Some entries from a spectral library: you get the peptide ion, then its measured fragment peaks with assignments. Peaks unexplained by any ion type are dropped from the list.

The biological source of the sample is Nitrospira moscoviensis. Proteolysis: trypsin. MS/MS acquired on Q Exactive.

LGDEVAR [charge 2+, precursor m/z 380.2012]
72.08 <35.7> "imm. V"
84.04 <2.2> "imm. E-18"
86.10 <100.0> "imm. L/I"
102.05 <2.4> "imm. E"
112.09 <2.1> "imm. R-17"
143.12 <6.7> "a2"
158.09 <1.6> "y1-17"
171.11 <8.1> "b2"
173.05 <1.3> "GD internal"
175.12 <12.1> "y1"
229.13 <2.3> "y2-17"
245.08 <1.9> "DE internal"
246.15 <4.0> "y2"
286.14 <1.9> "b3"
302.10 <2.9> "GDE internal"
345.22 <6.1> "y3"
456.25 <2.0> "y4-18"
474.26 <9.1> "y4"
589.29 <5.1> "y5"
646.31 <14.5> "y6"
Chance of being right: 99%

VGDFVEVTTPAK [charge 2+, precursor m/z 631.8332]
120.08 <37.9> "imm. F"
129.10 <17.5> "a2"
130.09 <5.9> "y1-17"
141.10 <3.4> "PA-28 internal"
147.11 <20.2> "y1"
157.10 <22.2> "b2"
169.10 <8.7> "PA internal"
200.14 <7.2> "y2-18"
201.12 <5.0> "y2-17"
218.15 <9.5> "y2"
219.15 <13.6> "FV-28 internal"
229.12 <12.5> "VE internal"
235.11 <20.1> "DF-28 internal"
247.14 <9.4> "FV internal"
263.10 <11.6> "DF internal"
272.12 <71.1> "b3"
297.19 <8.7> "y3-18"
315.20 <100.0> "y3"
320.12 <20.4> "GDF internal"
328.19 <4.3> "VEV internal"
362.17 <3.2> "DFV internal"
371.19 <3.6> "TTPA internal"
376.19 <4.7> "FVE internal"
391.20 <29.5> "a4"
398.24 <3.3> "y4-18"
401.18 <3.4> "b4-18"
416.25 <18.5> "y4"
419.19 <16.5> "b4"
517.30 <17.2> "y5"
616.36 <18.1> "y6"
727.40 <5.8> "y7-18"
745.41 <44.9> "y7"
844.47 <24.9> "y8"
991.54 <6.5> "y9"
1106.57 <4.0> "y10"
1163.59 <10.7> "y11"
Chance of being right: 99%

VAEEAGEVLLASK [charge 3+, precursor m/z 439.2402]
102.05 <100.0> "imm. E"
129.10 <84.7> "y1-18"
143.12 <46.1> "a2"
147.11 <72.0> "y1"
171.11 <60.5> "b2"
216.13 <48.4> "y2-18"
234.14 <62.7> "y2"
305.18 <85.1> "y3"
418.26 <65.9> "y4"
531.35 <65.9> "y5"
880.44 <38.0> "b9-18"
Chance of being right: 99%